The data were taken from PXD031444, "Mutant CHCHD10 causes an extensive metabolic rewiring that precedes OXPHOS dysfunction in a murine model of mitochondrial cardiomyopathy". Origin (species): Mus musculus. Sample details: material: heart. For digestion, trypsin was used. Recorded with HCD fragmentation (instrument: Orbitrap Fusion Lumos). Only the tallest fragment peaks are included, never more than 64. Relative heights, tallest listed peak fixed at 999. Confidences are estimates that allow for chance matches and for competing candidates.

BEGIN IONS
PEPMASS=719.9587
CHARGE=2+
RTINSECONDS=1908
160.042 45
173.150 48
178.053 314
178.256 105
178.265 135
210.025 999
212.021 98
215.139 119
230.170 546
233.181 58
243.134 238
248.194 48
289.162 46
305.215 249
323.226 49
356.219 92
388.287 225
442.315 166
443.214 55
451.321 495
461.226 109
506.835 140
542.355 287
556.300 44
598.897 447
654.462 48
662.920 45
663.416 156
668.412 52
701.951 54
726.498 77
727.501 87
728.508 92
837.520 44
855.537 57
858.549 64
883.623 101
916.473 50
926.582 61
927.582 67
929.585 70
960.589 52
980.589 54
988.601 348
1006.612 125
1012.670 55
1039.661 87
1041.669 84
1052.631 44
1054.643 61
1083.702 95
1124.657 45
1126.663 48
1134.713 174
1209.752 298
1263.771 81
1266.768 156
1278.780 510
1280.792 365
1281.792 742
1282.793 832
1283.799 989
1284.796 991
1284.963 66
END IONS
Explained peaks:
y1 451.321
y5^2 598.897
b6 988.601
y4^2 542.355
cleaved tag 305.215
b2 243.134
y6^2 663.416
a2 215.139
y2 883.623
y4 1083.702
b3 356.219
y3 1012.670
b5 556.300
Best match: LELAEK[TMTpro]K[TMTpro] - more likely than not; alternatively LEIAEK[TMTpro]K[TMTpro] - less likely
Leucine and isoleucine cannot be told apart here.